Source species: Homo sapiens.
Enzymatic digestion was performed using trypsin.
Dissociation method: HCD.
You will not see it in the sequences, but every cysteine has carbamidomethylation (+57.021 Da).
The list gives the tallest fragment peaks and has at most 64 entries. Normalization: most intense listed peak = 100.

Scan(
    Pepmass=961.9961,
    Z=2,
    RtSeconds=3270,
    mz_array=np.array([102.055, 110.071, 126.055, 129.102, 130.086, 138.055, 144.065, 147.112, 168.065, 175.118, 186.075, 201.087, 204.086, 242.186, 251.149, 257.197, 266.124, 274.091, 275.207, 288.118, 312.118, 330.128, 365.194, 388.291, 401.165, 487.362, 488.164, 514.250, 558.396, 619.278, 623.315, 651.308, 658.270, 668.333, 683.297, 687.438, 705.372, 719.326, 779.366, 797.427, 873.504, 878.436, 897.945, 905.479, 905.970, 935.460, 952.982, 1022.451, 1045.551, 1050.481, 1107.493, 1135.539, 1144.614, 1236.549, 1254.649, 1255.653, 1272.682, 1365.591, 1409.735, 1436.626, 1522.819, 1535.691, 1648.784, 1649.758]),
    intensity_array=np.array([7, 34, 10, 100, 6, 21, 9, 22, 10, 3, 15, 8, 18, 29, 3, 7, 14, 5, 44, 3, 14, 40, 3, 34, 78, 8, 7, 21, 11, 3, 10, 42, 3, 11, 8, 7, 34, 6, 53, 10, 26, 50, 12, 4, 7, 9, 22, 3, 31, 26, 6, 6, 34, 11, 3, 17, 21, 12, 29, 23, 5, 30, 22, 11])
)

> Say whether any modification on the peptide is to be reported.
Yes, modified as follows: acetylation on the N-terminus.

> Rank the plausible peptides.
[+42.0106]-ASEALHQVGDGEEAVLKK
Confidence: secure, 99%

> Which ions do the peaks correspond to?
| m/z | ion |
|---|---|
| 102.06 | imm. E |
| 110.07 | imm. H |
| 129.10 | y1-H2O |
| 130.09 | y1-NH3 |
| 147.11 | y1 |
| 201.09 | b2 |
| 242.19 | int LK |
| 251.15 | int LH |
| 257.20 | y2-H2O |
| 266.12 | int HQ |
| 275.21 | y2 |
| 288.12 | int SEA |
| 312.12 | b3-H2O |
| 330.13 | b3 |
| 365.19 | int HQV |
| 388.29 | y3 |
| 401.17 | b4 |
| 487.36 | y4 |
| 514.25 | b5 |
| 558.40 | y5 |
| 623.32 | a6 |
| 651.31 | b6 |
| 683.30 | b13++ |
| 687.44 | y6 |
| 705.37 | y13++ |
| 779.37 | b7 |
| 797.43 | y15++ |
| 873.50 | y8 |
| 878.44 | b8 |
| 935.46 | b9 |
| 952.98 | precursor-H2O++ |
| 1045.55 | y10 |
| 1050.48 | b10 |
| 1144.61 | y11 |
| 1236.55 | b12 |
| 1255.65 | y12-NH3 |
| 1272.68 | y12 |
| 1365.59 | b13 |
| 1409.74 | y13 |
| 1436.63 | b14 |
| 1522.82 | y14 |
| 1535.69 | b15 |
| 1648.78 | b16 |

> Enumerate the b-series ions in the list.
b2, b3, b4, b5, b6, b7, b8, b9, b10, b12, b13, b14, b15 and b16.

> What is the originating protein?
Fibronectin type III domain-containing protein 8 (FNDC8, Q8TC99), residues 2 to 19.